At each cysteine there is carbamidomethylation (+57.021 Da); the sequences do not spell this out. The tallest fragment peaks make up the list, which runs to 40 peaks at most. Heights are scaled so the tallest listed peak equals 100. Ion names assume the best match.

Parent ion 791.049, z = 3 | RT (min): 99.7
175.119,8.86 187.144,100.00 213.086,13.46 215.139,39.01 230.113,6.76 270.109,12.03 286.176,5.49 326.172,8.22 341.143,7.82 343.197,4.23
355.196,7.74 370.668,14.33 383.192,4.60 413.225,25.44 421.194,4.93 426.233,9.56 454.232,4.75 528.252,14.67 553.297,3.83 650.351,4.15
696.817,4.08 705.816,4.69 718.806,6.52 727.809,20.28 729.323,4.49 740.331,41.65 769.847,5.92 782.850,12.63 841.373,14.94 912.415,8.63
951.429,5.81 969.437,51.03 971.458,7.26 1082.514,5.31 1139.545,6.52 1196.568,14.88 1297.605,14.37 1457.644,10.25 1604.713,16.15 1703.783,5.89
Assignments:
y1: 175.119
y3: 413.225
y4: 528.252
y6: 740.331
y6++: 370.668
y7: 841.373
y7++: 421.194
y8: 912.415
y9: 969.437
y10: 1082.514
y11: 1139.545
y12: 1196.568
y13: 1297.605
y14: 1457.644
y14++: 729.323
y15: 1604.713
y16: 1703.783
b2: 215.139
b3: 286.176
b4: 343.197
y9-H2O: 951.429
b7-H2O: 650.351
a2: 187.144
int(PD): 213.086
int(GAT): 230.113
int(GPD): 270.109
int(PDI): 326.172
int(AGPD): 341.143
int(GPDI): 383.192
Rank 1: TLAGPDIVFCTGGIGATPDDHTR (secure, 99%)
Calculated monoisotopic mass: 2370.1274 Da; Observed mass: 2370.125 Da; Order taken from the database: T1-L2, P5-I7, P18-D19, H21-T22

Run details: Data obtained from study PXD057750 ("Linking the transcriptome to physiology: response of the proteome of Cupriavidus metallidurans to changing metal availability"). The biological material was derived from Cupriavidus metallidurans CH34. Recorded for this sample: medium: Tris-buffered mineral salt medium with sodium gluconate. The protease here was trypsin. Mass spectrometer: Orbitrap Exploris 480. Fragmentation method: HCD.